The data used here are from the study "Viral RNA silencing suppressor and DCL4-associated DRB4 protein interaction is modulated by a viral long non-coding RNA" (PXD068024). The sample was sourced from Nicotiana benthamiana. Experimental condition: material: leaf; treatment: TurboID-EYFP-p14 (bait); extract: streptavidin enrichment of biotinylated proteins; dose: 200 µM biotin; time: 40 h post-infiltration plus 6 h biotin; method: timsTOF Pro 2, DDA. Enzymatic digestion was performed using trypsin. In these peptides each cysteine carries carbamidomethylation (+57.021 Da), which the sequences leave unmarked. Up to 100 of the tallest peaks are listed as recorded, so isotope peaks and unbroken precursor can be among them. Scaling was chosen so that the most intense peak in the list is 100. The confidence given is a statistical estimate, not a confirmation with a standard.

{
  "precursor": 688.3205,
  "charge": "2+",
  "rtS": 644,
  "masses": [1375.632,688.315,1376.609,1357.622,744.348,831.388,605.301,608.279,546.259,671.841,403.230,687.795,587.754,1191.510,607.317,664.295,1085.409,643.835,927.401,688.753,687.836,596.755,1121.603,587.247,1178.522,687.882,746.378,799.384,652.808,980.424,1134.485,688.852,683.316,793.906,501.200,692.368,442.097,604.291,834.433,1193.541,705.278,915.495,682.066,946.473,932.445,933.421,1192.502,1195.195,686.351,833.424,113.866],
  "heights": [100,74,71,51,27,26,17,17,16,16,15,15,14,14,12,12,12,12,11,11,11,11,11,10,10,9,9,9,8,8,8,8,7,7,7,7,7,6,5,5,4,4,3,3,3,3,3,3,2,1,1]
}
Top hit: ALGSDTSPDEVER, 0.99
Monoisotopic mass: 1374.6263 Da
Bonds covered: 7 of 12
Neutral mass: 1374.626 Da
Order not fixed by the main ion series: S4-D5, P8-E10, V11-R13
Peak assignments: 403.230 = y3; 587.247 = y11-H2O++; 587.754 = y11-NH3++; 652.808 = y12++; 744.348 = y6; 831.388 = y7; 932.445 = y8; 1134.485 = y10; 1191.510 = y11; 1375.632 = precursor